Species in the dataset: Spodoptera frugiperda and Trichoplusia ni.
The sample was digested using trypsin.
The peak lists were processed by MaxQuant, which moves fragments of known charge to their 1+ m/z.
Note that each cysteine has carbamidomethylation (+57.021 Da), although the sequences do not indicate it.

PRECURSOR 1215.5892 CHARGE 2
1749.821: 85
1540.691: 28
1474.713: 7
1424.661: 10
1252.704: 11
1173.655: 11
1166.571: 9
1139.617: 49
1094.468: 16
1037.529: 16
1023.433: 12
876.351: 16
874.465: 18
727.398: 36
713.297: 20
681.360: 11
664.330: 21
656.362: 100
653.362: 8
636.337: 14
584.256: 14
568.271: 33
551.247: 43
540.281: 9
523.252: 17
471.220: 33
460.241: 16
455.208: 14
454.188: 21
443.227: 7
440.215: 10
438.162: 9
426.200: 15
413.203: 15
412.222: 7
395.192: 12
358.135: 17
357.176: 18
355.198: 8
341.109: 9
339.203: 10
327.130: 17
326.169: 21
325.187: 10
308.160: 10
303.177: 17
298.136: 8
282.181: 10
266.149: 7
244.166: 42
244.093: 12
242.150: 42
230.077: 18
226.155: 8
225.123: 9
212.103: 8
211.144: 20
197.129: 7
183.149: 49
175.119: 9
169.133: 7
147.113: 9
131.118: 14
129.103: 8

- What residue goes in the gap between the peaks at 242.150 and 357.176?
  It works out to 115.026, which fits aspartate (D) (residue mass 115.027).

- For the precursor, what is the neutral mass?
  That works out to 2429.164 Da: (m/z − 1.00728) × 2.

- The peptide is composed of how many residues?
  The peptide is 21 residues long.

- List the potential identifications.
  LQDNPIPLDEEEYFAPVSEPK
Estimated probability: 0.99
Alternative assignments: none in contention

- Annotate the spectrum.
  656.362 y6, 1749.821 y15, 183.149 internal PI-CO, 551.247 b5-NH3, 242.150 b2, 244.166 y2, 727.398 y7, 471.220 b4, 568.271 b5, 326.169 internal PLD, 664.330 b6-NH3, 211.144 internal PI, 713.297 internal PLDEEE, 230.077 internal DN, 357.176 b3, 874.465 y8, 358.135 internal QDN, 327.130 internal DNP, 460.241 y4, 1037.529 y9, 413.203 internal PVSE, 584.256 internal PLDEE, 244.093 internal QD, 681.360 b6, 1424.661 y12, 440.215 internal DNPI, 325.187 internal NPI, 225.123 b2-NH3, 147.113 y1, 540.281 a5, 1166.571 y10, 653.362 a6, 129.103 y1-H2O, 355.198 y3-H2O, 226.155 y2-H2O, 212.103 internal NP, 197.129 internal PV, 169.133 internal PV-CO, 443.227 a4

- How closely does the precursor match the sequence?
  Calculated m/z 1215.5892 implies an error of 0.0 ppm.